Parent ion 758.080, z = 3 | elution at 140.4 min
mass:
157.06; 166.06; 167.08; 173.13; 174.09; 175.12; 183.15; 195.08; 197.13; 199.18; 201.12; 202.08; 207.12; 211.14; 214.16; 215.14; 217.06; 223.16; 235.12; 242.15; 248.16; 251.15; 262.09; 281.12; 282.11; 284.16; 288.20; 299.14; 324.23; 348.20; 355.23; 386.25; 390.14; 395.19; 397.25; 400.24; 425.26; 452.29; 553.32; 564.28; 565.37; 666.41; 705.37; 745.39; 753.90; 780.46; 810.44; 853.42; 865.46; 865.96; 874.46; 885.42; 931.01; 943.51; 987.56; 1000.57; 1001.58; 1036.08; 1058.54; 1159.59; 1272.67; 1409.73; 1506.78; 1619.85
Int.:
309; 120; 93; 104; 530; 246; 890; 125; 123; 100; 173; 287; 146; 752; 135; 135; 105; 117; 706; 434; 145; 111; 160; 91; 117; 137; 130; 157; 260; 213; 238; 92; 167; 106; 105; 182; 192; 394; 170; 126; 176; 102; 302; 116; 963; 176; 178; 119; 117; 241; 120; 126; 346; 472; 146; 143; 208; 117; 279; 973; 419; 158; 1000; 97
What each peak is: a2 at 174.09; y1 at 175.12; internal-PL-CO at 183.15; internal-IT-H2O at 197.13; b2 at 202.08; internal-PH-CO at 207.12; internal-PL at 211.14; internal-LQ-CO at 214.16; internal-IT at 215.14; internal-HI-CO at 223.16; internal-PH at 235.12; internal-LQ at 242.15; internal-HI at 251.15; b3-H2O at 281.12; b3-NH3 at 282.11; y2 at 288.20; b3 at 299.14; internal-PLL at 324.23; internal-LPH at 348.20; internal-LLQ at 355.23; b4-NH3 at 395.19; y3 at 425.26; internal-PLLQ at 452.29; y4 at 553.32; internal-PHITD at 564.28; internal-PLLQL at 565.37; y11++ at 705.37; y12-NH3++ at 745.39; y12++ at 753.90; y6 at 780.46; y13++ at 810.44; y14-H2O++ at 865.46; y14-NH3++ at 865.96; y14++ at 874.46; y15++ at 931.01; y7 at 943.51; y16++ at 987.56; b9 at 1000.57; y17++ at 1036.08; y8 at 1058.54; y9 at 1159.59; y10 at 1272.67; y11 at 1409.73; y12 at 1506.78
Assignment: NSPLLQLPHITDYNLQHLR [secure, 99%]
Mods: none
Elemental formula: C102H162N30O29
Intensity explained: 83%
Source protein: J domain-containing protein (dnj-29, Q9U1V9)
Position in protein: 381-399
Measured neutral mass: 2271.218 Da
Order not shown by the fragments: N1-S2, N14-L15

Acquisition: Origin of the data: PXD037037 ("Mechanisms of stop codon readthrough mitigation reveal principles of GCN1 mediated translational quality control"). The study covers Caenorhabditis elegans and Homo sapiens. The peptides result from digestion with trypsin. Instrument: Q Exactive HF, HCD.